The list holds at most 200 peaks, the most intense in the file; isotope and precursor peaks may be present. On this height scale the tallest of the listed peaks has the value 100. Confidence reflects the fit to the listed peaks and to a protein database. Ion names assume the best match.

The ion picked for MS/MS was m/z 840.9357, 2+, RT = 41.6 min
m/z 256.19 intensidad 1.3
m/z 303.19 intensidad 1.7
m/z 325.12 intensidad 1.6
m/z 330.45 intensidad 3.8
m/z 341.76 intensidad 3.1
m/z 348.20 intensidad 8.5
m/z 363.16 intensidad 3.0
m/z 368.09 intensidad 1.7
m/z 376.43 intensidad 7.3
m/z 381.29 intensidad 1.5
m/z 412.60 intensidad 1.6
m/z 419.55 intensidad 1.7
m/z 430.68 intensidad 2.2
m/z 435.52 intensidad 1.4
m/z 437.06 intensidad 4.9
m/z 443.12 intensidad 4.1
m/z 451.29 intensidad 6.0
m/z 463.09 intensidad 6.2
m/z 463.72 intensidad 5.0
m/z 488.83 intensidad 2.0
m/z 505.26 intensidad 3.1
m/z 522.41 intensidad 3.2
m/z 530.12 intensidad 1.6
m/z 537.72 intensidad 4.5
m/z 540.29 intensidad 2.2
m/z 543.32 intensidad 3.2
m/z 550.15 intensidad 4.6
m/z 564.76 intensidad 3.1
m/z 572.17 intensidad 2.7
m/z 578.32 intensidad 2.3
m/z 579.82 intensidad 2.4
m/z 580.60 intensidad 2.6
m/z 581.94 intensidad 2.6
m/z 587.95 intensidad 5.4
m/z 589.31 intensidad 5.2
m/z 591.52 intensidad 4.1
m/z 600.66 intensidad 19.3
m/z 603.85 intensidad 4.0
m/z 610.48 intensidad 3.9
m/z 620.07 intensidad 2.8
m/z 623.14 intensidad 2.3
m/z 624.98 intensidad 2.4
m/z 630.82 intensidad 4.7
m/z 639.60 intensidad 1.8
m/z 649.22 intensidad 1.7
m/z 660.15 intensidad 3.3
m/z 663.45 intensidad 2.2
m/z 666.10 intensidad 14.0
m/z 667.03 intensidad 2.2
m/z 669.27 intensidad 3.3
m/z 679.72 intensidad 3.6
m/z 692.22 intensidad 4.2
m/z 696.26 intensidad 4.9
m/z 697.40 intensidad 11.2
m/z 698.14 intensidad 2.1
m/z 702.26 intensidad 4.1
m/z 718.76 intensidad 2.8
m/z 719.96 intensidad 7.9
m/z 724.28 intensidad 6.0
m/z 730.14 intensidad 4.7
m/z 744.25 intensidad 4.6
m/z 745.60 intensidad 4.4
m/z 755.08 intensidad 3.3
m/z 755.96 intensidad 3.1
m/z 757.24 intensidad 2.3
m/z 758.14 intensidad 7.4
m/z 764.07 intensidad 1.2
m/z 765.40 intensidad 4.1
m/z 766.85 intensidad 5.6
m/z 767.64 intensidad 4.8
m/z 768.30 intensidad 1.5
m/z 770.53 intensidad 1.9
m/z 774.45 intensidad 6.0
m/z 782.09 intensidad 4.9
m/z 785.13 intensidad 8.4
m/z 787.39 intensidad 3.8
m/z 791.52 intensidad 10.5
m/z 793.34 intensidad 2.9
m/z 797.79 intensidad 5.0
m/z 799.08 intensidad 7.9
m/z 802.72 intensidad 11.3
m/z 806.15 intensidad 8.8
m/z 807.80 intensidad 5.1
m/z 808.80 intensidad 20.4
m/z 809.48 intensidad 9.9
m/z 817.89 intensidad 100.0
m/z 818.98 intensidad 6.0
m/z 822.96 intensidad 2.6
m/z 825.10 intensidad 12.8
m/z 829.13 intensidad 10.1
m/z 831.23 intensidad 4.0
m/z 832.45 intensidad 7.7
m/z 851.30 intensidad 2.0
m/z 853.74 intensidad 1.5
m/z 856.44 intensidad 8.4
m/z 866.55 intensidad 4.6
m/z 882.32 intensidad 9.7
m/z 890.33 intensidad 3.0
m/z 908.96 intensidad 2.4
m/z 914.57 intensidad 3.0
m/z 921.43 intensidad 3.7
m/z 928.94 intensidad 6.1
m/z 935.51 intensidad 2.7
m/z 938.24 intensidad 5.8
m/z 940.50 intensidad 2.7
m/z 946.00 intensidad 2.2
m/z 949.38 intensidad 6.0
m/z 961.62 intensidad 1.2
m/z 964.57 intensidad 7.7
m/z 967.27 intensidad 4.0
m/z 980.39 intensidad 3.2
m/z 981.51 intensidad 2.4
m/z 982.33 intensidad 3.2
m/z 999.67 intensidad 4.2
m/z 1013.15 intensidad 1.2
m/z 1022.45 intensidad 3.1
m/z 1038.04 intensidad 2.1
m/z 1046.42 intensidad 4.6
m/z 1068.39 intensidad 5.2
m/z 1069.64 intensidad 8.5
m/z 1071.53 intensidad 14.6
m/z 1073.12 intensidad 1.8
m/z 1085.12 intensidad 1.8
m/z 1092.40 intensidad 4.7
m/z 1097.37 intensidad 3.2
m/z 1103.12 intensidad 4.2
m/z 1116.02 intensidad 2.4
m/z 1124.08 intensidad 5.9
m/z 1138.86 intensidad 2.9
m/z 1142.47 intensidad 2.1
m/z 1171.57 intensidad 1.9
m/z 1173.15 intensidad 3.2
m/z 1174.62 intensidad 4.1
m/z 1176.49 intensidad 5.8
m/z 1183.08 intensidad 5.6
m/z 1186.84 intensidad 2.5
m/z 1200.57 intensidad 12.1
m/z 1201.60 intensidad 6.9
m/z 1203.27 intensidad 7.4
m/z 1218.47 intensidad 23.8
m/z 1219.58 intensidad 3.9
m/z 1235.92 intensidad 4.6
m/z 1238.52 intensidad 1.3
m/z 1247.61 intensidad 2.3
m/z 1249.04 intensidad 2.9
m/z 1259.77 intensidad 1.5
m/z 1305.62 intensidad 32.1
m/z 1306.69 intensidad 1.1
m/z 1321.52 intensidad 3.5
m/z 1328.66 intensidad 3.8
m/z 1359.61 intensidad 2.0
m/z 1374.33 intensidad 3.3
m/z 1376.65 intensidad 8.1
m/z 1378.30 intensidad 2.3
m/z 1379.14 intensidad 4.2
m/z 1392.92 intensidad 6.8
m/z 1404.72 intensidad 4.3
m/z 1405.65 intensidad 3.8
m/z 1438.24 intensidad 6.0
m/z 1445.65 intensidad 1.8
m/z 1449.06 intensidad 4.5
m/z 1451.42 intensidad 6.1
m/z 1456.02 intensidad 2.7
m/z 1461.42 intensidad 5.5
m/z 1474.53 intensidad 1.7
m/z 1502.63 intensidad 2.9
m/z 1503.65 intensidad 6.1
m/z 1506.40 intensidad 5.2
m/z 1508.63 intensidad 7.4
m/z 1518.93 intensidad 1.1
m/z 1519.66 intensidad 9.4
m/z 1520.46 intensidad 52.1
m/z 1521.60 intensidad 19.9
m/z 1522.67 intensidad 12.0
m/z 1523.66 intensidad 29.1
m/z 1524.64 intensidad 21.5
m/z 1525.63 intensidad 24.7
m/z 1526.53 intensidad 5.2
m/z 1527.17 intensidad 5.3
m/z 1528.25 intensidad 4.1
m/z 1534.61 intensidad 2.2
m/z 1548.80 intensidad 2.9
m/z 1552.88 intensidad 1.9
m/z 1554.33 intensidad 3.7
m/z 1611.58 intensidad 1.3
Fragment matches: 348.20 is a1+, 589.31 is y5+, 697.40 is b4+, 702.26 is y6+, 825.10 is b5+, 856.44 is y8+, 882.32 is b6+, 1071.53 is y10+, 1200.57 is y11-H2O+, 1218.47 is y11+, 1219.58 is y11+ M+1, 1305.62 is y12+, 1306.69 is y12+ M+1
Proposed peptides:
* [TMTpro]-ASFSQGPINS[Formyl]ANR, probability 85%
Modified residues: a TMTpro tag on the N-terminus and formylation on S10
Molecular formula: C65[13C]7H114N20[15N]2O24
Theoretical neutral mass: 1679.8552 Da
Precursor mass error: +1.0 ppm
Matched intensity: 13%
Observed mass: 1679.857 Da
Stretches of unproven order: N9-R13

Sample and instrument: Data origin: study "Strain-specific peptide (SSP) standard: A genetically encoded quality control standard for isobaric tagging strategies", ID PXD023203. The specimen is from Mus musculus. Recorded for this sample: material: liver; mixed channels: liver from 8 mouse strains (129S1/SvImJ, A/J, C57BL/6J, CAST/EiJ, NOD/ShiLtJ, NZO/HlLtJ, PWK/PhJ, WSB/EiJ). The proteins underwent trypsin digestion. Fragmentation: CID; instrument: Orbitrap Eclipse. MS2 resolution: low (0.5 m/z tolerance).